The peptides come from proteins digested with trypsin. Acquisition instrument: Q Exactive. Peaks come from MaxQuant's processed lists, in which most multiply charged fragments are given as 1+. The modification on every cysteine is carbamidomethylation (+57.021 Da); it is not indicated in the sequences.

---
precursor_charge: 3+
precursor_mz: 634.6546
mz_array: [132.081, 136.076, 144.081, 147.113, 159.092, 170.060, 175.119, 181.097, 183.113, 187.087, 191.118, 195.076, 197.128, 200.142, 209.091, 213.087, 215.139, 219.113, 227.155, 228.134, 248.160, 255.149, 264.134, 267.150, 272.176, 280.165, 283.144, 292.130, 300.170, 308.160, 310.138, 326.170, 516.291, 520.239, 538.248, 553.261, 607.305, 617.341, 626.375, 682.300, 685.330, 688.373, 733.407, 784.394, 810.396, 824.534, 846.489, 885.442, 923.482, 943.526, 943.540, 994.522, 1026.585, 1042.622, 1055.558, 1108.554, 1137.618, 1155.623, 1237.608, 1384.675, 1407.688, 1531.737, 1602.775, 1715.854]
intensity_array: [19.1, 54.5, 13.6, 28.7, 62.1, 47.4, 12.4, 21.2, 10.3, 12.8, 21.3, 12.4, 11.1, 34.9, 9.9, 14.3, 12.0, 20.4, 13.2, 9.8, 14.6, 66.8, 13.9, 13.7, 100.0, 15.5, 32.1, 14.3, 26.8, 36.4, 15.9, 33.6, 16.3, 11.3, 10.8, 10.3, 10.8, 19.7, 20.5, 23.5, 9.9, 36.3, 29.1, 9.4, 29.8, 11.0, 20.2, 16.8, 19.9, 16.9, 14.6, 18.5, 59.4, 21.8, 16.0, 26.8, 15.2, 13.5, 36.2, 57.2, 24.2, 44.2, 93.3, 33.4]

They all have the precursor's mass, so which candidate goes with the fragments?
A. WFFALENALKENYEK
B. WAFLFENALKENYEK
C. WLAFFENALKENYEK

Which one? C, WLAFFENALKENYEK. How many b and y ions does each candidate match? 9 for A, 10 for B and 13 for C.

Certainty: almost certain, 99%
Matched peaks:
136.08,imm Y
147.11,y1+
159.09,imm W
191.12,int. AF-CO
219.11,int. AF
272.18,a2+
300.17,b2+
553.26,y4+
682.30,y5+
810.40,y6+
923.48,y7+
994.52,y8+
1108.55,y9+
1237.61,y10+
1384.68,y11+
1531.74,y12+
1602.78,y13+
1715.85,y14+